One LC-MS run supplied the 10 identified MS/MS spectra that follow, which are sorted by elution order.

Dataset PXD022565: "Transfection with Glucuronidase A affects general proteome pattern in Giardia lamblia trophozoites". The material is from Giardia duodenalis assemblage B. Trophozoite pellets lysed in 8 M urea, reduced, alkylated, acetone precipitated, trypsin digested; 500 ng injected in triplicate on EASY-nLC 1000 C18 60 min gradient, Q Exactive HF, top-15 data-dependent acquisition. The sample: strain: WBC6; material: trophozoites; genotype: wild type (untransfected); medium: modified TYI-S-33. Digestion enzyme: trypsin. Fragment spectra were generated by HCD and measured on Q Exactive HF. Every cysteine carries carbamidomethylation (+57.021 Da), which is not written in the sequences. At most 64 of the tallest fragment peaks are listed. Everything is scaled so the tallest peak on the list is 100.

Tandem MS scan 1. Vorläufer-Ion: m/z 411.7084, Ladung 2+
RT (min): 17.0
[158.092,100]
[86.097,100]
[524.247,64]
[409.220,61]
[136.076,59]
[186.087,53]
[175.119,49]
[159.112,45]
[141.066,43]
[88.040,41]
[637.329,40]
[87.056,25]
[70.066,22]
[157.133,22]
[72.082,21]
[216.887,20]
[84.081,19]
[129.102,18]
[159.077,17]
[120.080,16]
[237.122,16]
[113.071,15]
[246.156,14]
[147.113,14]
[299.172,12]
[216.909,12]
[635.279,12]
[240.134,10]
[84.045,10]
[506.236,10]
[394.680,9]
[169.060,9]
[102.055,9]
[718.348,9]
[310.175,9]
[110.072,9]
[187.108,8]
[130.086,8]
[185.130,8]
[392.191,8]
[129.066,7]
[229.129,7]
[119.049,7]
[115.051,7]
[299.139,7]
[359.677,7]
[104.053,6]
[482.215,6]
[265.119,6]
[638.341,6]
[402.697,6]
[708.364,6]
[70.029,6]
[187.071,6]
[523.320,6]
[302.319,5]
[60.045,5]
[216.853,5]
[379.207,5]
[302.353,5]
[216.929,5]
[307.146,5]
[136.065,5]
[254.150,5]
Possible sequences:
#1 NAIDYAR, 99%
Fragment ions:
175.119: y1
246.156: y2
409.220: y3
524.247: y4
637.329: y5
708.364: y6
186.087: b2
299.172: b3
229.129: y2-NH3
392.191: y3-NH3
506.236: y4-H2O
169.060: b2-NH3
87.056: a1
158.092: a2
157.133: int AI-CO
185.130: int AI
86.097: imm(L/I)
88.040: imm(D)
136.076: imm(Y)

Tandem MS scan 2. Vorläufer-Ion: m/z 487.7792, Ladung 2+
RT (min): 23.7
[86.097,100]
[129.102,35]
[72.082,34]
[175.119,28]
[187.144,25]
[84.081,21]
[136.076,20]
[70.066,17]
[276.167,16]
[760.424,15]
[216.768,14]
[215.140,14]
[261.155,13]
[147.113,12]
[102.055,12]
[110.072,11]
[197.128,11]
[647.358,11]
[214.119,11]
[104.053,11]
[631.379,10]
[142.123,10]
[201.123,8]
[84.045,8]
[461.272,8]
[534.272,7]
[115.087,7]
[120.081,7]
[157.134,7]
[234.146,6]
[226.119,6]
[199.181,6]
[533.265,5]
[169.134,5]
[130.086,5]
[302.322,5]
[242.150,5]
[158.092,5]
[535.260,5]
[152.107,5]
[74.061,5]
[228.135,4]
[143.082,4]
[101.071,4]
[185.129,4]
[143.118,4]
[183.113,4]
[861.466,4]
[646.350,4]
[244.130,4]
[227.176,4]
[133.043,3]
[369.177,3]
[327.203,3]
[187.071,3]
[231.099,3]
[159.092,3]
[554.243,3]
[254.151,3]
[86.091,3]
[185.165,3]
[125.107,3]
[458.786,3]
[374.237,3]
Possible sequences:
#1 LTEGISINK, 99%
Fragment ions:
147.113: y1
261.155: y2
374.237: y3
461.272: y4
631.379: y6
760.424: y7
861.466: y8
215.140: b2
129.102: y1-H2O
130.086: y1-NH3
244.130: y2-NH3
197.128: b2-H2O
187.144: a2
74.061: imm(T)
84.045: imm(E-H2O)
84.081: imm(K-NH3)
86.097: imm(L/I)
102.055: imm(E)

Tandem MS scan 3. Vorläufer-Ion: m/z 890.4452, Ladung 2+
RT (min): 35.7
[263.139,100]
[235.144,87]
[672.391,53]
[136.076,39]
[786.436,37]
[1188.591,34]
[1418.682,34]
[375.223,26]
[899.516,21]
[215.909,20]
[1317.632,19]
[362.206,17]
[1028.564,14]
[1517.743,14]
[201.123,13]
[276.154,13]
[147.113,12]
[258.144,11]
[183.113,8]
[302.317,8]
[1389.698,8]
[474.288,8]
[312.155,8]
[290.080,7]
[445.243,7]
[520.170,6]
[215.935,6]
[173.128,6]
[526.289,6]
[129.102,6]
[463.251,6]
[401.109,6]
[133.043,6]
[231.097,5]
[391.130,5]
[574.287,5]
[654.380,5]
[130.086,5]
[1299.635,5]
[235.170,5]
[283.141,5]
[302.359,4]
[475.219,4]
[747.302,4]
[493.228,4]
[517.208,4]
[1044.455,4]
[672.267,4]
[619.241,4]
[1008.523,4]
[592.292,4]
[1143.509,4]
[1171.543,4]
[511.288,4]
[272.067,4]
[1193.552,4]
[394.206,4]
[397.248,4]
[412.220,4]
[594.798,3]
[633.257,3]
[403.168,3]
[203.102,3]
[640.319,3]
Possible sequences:
#1 YVVTECEINPTVVEK, 99%
Fragment ions:
147.113: y1
276.154: y2
375.223: y3
474.288: y4
672.391: y6
786.436: y7
899.516: y8
1028.564: y9
1188.591: y10
594.798: y10++
1317.632: y11
1418.682: y12
1517.743: y13
263.139: b2
362.206: b3
463.251: b4
592.292: b5
129.102: y1-H2O
130.086: y1-NH3
258.144: y2-H2O
654.380: y6-H2O
1299.635: y11-H2O
445.243: b4-H2O
574.287: b5-H2O
235.144: a2
173.128: int VT-CO
183.113: int VT-H2O
201.123: int VT
203.102: int TE-CO
231.097: int TE
272.067: int EC-H2O
290.080: int EC
391.130: int TEC
412.220: int NPTV
517.208: int CEIN
520.170: int TECE
526.289: int PTVVE
133.043: imm(C(cam))
136.076: imm(Y)

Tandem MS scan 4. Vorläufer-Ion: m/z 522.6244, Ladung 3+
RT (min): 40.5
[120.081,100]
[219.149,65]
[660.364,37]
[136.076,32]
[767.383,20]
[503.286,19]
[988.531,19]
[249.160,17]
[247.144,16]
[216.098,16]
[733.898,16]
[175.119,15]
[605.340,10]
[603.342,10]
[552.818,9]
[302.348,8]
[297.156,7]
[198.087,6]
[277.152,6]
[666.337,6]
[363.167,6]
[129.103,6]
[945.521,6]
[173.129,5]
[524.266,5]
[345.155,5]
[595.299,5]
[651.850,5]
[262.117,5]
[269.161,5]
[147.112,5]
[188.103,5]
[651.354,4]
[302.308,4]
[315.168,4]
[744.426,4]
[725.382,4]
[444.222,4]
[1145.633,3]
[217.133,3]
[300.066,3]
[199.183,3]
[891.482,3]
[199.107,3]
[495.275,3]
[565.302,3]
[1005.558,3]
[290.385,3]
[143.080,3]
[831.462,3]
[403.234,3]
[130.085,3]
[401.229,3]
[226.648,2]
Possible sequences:
#1 VFNTVPFRPLYGR, 99%
Fragment ions:
175.119: y1
605.340: y5
1005.558: y8
503.286: y8++
552.818: y9++
603.342: y10++
660.364: y11++
733.898: y12++
247.144: b2
891.482: y7-NH3
988.531: y8-NH3
651.354: y11-H2O++
651.850: y11-NH3++
725.382: y12-NH3++
444.222: b4-H2O
219.149: a2
188.103: int NT-CO
198.087: int NT-H2O
216.098: int NT
262.117: int FN
297.156: int NTV-H2O
315.168: int NTV
345.155: int FNT-H2O
363.167: int FNT
401.229: int PFR
120.081: imm(F)
136.076: imm(Y)
Likely also present: YLTAAAMFR, charge 2, m/z 522.27; its peaks: y4 524.266, y5 595.299, y6 666.337, y7 767.383

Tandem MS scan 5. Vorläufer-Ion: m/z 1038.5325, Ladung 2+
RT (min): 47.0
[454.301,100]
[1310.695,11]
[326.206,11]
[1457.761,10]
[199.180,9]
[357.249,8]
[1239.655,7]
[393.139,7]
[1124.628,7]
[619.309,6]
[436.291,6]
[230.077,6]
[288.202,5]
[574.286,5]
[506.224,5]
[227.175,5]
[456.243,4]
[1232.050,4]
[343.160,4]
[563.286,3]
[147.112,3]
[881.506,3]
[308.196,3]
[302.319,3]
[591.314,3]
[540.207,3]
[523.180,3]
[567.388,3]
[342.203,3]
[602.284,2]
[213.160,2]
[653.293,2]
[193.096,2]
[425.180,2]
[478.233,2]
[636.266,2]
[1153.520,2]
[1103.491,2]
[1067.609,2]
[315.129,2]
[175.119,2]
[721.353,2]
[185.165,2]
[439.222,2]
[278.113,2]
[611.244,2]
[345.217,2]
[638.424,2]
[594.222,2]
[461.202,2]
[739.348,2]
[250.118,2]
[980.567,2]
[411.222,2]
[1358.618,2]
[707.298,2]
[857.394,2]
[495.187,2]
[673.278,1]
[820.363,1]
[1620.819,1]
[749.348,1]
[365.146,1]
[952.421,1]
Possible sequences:
#1 IIDNYFADGSVNEAIPPLK, 99%
Fragment ions:
147.112: y1
357.249: y3
454.301: y4
567.388: y5
638.424: y6
881.506: y8
980.567: y9
1067.609: y10
1124.628: y11
1239.655: y12
1310.695: y13
1457.761: y14
1620.819: y15
227.175: b2
342.203: b3
456.243: b4
619.309: b5
436.291: y4-H2O
439.222: b4-NH3
602.284: b5-NH3
749.348: b6-NH3
199.180: a2
591.314: a5
230.077: int DN
250.118: int NY-CO
278.113: int NY
308.196: int IPP
315.129: int NEA
343.160: int IDN
393.139: int DNY
411.222: int EAIP
425.180: int NYF
506.224: int IDNY
540.207: int DNYF

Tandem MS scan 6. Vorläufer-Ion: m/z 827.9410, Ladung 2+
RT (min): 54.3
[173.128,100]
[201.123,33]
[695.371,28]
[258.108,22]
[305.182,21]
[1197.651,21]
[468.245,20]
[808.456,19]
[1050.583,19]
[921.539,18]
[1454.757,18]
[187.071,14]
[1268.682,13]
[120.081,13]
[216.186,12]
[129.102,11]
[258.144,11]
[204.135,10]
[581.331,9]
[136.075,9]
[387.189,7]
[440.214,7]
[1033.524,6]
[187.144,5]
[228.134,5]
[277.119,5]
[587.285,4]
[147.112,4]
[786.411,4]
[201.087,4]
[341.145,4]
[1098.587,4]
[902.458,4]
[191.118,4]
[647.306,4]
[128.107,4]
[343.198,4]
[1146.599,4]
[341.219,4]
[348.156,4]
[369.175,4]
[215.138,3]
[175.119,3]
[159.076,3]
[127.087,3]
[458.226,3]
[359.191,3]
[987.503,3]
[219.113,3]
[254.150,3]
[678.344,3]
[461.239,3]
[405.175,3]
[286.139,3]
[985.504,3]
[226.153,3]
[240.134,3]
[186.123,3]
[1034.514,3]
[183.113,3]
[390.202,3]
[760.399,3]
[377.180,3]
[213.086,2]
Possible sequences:
#1 TVGEAFELINLYTGK, 99%
Fragment ions:
147.112: y1
204.135: y2
305.182: y3
468.245: y4
581.331: y5
695.371: y6
808.456: y7
921.539: y8
1050.583: y9
1197.651: y10
1268.682: y11
1454.757: y13
201.123: b2
258.144: b3
387.189: b4
458.226: b5
129.102: y1-H2O
186.123: y2-H2O
678.344: y6-NH3
183.113: b2-H2O
240.134: b3-H2O
369.175: b4-H2O
440.214: b5-H2O
587.285: b6-H2O
173.128: a2
359.191: a4
159.076: int TG
187.071: int GE
191.118: int AF-CO
201.087: int EA
219.113: int AF
228.134: int IN
258.108: int GEA
277.119: int FE
286.139: int VGE
341.219: int LIN
348.156: int EAF
390.202: int FEL
405.175: int GEAF
461.239: int AFEL
120.081: imm(F)
136.075: imm(Y)

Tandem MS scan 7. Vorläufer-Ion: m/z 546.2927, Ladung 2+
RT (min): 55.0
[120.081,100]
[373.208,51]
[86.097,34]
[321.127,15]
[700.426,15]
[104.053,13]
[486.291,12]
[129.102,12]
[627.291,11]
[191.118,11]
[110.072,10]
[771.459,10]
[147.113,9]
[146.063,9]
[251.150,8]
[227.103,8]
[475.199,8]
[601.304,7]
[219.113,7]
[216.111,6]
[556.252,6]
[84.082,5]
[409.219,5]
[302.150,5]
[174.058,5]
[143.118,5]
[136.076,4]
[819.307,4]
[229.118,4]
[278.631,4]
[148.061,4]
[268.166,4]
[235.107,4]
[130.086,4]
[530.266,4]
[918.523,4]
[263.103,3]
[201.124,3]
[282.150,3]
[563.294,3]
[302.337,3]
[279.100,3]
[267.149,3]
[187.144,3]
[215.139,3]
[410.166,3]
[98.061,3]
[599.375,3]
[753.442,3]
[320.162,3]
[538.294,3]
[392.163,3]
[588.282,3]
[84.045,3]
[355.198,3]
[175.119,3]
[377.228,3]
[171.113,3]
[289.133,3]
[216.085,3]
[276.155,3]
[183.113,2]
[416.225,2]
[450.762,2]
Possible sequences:
#1 [+42.0106]-MFATLLPEK, 99%
Fragment ions:
147.113: y1
276.155: y2
373.208: y3
486.291: y4
599.375: y5
700.426: y6
771.459: y7
918.523: y8
174.058: b1
321.127: b2
392.163: b3
129.102: y1-H2O
130.086: y1-NH3
355.198: y3-H2O
753.442: y7-H2O
377.228: y7-H2O++
450.762: y8-H2O++
475.199: b4-H2O
588.282: b5-H2O
146.063: a1
187.144: int TL-CO
191.118: int FA-CO
215.139: int TL
219.113: int FA
227.103: int PE
302.150: int FAT-H2O
320.162: int FAT
84.045: imm(E-H2O)
84.082: imm(K-NH3)
86.097: imm(L/I)
104.053: imm(M)
120.081: imm(F)

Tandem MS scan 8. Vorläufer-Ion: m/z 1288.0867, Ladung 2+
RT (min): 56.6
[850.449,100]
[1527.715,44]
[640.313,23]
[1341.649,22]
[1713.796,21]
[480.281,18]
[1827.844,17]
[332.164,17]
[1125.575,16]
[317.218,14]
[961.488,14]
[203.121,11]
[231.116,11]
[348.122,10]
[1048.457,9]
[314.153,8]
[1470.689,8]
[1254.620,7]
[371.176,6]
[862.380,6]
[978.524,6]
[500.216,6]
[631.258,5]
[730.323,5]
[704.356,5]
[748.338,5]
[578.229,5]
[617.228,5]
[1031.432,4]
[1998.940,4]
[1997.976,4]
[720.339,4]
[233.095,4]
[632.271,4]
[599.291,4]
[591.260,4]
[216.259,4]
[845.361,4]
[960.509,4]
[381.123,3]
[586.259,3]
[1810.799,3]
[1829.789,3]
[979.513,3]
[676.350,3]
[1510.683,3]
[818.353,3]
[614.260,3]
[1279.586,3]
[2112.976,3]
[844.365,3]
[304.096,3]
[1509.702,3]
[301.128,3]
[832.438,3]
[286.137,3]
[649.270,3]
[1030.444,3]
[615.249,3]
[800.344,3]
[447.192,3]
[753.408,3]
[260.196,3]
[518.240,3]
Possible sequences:
#1 MVTMDGLNWGESEFQPLCYGLK, 99%
Fragment ions:
260.196: y2
317.218: y3
480.281: y4
640.313: y5
850.449: y7
1125.575: y9
1254.620: y10
1341.649: y11
1470.689: y12
1527.715: y13
1713.796: y14
1827.844: y15
2112.976: y18
231.116: b2
332.164: b3
578.229: b5
748.338: b7
862.380: b8
1048.457: b9
961.488: y8-NH3
1509.702: y13-H2O
1510.683: y13-NH3
1810.799: y15-NH3
314.153: b3-H2O
730.323: b7-H2O
844.365: b8-H2O
845.361: b8-NH3
1030.444: b9-H2O
1031.432: b9-NH3
203.121: a2
720.339: a7
233.095: int TM
286.137: int DGL
301.128: int NW
304.096: int MDG
348.122: int TMD
371.176: int PLC
381.123: int CYG
447.192: int VTMD
591.260: int PLCYG

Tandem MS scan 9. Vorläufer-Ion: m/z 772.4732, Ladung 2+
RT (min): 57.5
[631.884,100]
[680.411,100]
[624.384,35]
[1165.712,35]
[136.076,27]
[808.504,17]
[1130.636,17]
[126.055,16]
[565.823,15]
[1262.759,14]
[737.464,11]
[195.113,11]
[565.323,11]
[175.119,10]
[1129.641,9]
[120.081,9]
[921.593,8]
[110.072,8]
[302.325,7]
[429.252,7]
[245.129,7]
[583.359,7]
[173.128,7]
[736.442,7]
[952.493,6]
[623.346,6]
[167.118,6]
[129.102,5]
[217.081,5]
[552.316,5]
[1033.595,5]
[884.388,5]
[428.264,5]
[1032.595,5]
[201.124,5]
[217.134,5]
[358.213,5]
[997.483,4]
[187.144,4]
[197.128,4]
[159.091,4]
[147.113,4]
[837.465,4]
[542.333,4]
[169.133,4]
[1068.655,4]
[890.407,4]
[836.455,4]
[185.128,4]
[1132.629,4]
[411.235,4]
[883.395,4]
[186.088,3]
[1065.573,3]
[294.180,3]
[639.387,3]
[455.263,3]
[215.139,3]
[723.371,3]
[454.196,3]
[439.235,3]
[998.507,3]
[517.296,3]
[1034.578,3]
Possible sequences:
#1 LAPPPFLALPVPGVR, 99%
Fragment ions:
175.119: y1
428.264: y4
624.384: y6
737.464: y7
808.504: y8
921.593: y9
1068.655: y10
1165.712: y11
583.359: y11++
1262.759: y12
631.884: y12++
680.411: y13++
185.128: b2
736.442: b7
411.235: y4-NH3
167.118: b2-H2O
169.133: int PV-CO
195.113: int PP
197.128: int PV
217.134: int PF-CO
245.129: int PF
294.180: int PVP
358.213: int PFL
429.252: int PFLA
439.235: int PPPF
455.263: int PPFL
542.333: int PFLAL
552.316: int PPPFL
639.387: int PPFLAL
120.081: imm(F)

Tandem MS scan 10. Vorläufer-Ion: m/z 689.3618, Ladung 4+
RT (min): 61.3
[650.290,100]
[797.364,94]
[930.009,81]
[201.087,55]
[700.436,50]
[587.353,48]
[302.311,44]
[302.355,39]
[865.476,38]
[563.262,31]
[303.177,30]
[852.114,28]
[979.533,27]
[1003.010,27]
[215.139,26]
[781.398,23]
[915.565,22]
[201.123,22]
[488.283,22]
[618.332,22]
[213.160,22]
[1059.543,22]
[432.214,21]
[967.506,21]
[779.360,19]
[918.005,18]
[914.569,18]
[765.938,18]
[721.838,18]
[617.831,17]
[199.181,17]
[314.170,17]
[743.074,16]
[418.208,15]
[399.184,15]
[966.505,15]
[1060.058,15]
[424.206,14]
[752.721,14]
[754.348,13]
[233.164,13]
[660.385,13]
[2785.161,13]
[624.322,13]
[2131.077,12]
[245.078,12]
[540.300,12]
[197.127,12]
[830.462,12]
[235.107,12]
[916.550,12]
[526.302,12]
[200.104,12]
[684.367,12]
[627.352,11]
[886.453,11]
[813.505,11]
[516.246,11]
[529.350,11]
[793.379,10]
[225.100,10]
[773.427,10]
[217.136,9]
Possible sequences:
#1 AELVSHLNASLRPLIDEVFSMEQR, 99%
Fragment ions:
303.177: y2
432.214: y3
563.262: y4
650.290: y5
797.364: y6
399.184: y6++
1003.010: y17++
1059.543: y18++
781.398: y20+++
852.114: y22+++
201.087: b2
314.170: b3
865.476: b16++
930.009: b17++
979.533: b18++
779.360: y6-H2O
201.123: int SL
235.107: int FS
245.078: int DE
Likely also present: IVQRPEQDLATLLVEALR, charge 3, m/z 688.73; its peaks: b2 213.160, y4 488.283, y5 587.353, y6 700.436, y8 914.569